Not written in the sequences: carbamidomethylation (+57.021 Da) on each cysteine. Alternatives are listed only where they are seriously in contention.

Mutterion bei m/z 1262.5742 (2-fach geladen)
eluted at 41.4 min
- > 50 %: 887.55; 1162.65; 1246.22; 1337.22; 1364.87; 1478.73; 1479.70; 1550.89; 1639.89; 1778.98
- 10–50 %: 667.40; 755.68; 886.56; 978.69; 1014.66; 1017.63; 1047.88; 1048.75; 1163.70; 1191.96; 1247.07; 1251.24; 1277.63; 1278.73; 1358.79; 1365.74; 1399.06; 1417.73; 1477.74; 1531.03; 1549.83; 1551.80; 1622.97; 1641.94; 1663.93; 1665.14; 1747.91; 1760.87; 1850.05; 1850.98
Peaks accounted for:
m/z 886.56: y_7
m/z 1014.66: y_8 +Q
m/z 1477.74: y_12
m/z 1047.88: b_10
Candidate: ADFETLADLANSDFQGYNTFER - 0.60 or none of these - 0.40
Precursor neutral mass: 2523.134 Da

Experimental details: Material from Leishmania infantum was analysed. Sample conditions: material: promastigote cells; genotype: 3xmyc-mCherry::CUL1 tagged; treatment: anti-myc pull-down, bait CUL1; extract: anti-myc immunoprecipitate, on-bead tryptic digest. The digestion used trypsin. Peptides were fragmented with CID and the spectra were recorded on LTQ Orbitrap Velos. Low-resolution MS/MS; allow 0.5 m/z on fragment masses.